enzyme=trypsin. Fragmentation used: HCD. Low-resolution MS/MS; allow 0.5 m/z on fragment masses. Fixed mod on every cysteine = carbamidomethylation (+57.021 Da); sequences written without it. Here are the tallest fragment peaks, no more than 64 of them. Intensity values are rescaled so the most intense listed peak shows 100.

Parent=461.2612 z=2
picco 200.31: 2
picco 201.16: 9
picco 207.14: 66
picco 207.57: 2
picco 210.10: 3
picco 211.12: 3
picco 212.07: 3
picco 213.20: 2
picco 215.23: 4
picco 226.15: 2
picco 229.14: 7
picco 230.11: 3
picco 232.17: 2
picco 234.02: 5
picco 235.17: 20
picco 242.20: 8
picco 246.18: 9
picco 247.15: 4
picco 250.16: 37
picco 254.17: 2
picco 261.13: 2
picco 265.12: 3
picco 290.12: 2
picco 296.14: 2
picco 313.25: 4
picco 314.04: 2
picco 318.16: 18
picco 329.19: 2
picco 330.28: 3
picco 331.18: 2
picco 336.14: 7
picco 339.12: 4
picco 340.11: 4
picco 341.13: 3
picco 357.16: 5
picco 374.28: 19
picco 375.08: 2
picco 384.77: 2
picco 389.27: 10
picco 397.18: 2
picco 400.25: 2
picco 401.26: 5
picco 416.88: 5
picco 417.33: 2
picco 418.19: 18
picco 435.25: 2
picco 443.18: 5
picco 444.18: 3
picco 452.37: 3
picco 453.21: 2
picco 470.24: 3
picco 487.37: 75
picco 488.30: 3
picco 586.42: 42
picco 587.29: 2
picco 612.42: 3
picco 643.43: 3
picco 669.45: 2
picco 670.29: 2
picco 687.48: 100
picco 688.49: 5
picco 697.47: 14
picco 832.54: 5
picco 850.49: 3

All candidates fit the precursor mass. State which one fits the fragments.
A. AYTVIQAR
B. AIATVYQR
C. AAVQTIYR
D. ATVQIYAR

Select A (AYTVIQAR). Count of matched b and y ions: 9 for A, 2 for B, 3 for C and 4 for D.

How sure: near certain, 99%
Assigned peaks:
- y2, 246.18
- y3, 374.28
- y4, 487.37
- y5, 586.42
- y6, 687.48
- y7, 850.49
- b2, 235.17
- b3, 336.14
- b4, 435.25
- y2-NH3, 229.14
- y6-H2O, 669.45
- y7-H2O, 832.54
- b3-H2O, 318.16
- a2, 207.14
- y3 iso1, 375.08
- y4 iso1, 488.30
- y5 iso1, 587.29
- y6 iso1, 688.49